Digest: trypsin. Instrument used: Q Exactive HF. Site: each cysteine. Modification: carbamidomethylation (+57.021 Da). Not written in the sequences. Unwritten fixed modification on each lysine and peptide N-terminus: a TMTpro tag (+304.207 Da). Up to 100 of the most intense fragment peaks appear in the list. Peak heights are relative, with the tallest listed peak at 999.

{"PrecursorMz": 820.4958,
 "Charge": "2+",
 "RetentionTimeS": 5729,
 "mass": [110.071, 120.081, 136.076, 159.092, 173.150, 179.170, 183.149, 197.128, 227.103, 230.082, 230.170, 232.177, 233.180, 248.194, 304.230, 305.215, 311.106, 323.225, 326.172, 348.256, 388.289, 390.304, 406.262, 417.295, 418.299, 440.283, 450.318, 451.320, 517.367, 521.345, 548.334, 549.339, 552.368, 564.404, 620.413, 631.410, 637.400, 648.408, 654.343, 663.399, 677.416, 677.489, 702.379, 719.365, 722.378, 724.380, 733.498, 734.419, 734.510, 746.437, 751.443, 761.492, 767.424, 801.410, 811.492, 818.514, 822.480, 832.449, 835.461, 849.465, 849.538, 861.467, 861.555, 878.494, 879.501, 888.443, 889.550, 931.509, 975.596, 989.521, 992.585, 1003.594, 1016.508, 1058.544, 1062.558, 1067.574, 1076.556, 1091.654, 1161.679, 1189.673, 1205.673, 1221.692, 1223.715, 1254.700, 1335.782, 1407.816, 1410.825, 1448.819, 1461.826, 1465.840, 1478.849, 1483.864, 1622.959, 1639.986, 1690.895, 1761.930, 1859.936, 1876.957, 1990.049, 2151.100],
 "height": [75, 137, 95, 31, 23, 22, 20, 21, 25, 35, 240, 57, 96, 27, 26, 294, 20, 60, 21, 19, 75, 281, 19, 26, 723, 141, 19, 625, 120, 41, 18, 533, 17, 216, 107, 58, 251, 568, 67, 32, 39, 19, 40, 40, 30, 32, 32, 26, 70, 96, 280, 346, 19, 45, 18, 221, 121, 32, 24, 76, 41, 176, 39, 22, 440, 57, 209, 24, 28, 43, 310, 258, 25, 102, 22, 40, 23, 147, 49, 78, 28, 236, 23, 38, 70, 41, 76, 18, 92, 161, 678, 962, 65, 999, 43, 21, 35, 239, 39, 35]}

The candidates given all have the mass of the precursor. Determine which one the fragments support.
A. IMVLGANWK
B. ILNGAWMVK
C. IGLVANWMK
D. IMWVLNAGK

A, i.e. IMVLGANWK. b and y ions with a match: 15 for A, 3 for B, 3 for C and 5 for D.

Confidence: almost certain, 99%
Interpreted peaks:
immonium W: 159.092
tag ion: 305.215
a1: 390.304
b1: 418.299
y1: 451.320
a2: 521.345
b2: 549.339
a3: 620.413
y2: 637.400
b3: 648.408
a4: 733.498
y3-NH3: 734.419
y3: 751.443
b4: 761.492
parent-H2O(2+): 811.492
b5: 818.514
y4: 822.480
a6: 861.555
y5: 879.501
b6: 889.550
a7: 975.596
y6: 992.585
b7: 1003.594
y7: 1091.654
a8: 1161.679
b8: 1189.673
y8-NH3: 1205.673
parent: 1639.986